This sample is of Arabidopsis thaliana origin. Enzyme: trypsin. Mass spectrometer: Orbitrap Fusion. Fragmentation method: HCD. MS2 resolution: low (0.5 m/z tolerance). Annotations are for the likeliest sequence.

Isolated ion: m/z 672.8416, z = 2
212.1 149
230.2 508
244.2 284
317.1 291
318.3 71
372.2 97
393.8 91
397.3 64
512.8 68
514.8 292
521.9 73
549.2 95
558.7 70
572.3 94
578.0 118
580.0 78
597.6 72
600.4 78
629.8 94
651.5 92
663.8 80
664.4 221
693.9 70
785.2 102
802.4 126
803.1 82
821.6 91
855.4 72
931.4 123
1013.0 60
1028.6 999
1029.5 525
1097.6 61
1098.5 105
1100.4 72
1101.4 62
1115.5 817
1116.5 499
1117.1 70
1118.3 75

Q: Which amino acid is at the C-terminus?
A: K (lysine).

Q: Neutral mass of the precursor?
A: 1343.669 Da, calculated as (m/z − 1.00728) × 2.

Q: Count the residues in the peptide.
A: A total of 12 residues.

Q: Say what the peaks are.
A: y2 = 244.2; y3 = 372.2; y7 = 802.4; y8 = 931.4; y9 = 1028.6; y9^2 = 514.8; y10 = 1115.5; b2 = 230.2; b3 = 317.1; y10-18 = 1097.6; y10-17 = 1098.5; y10-18^2 = 549.2; b2-18 = 212.1; b4-17 = 397.3; p-18^2 = 663.8; y9 M+1 = 1029.5; y10 M+1 = 1116.5

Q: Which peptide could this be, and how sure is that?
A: TKSPETSQNQPK, 99%

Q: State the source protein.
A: Inorganic phosphate transporter 2-1, chloroplastic (PHT2-1, Q38954), residues 386 to 397; number of other genes with the same peptide: 3.

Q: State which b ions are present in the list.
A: b2 and b3.

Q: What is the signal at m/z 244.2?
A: m/z 244.2, ion y2, the last 2 residues (PK), charge 1+.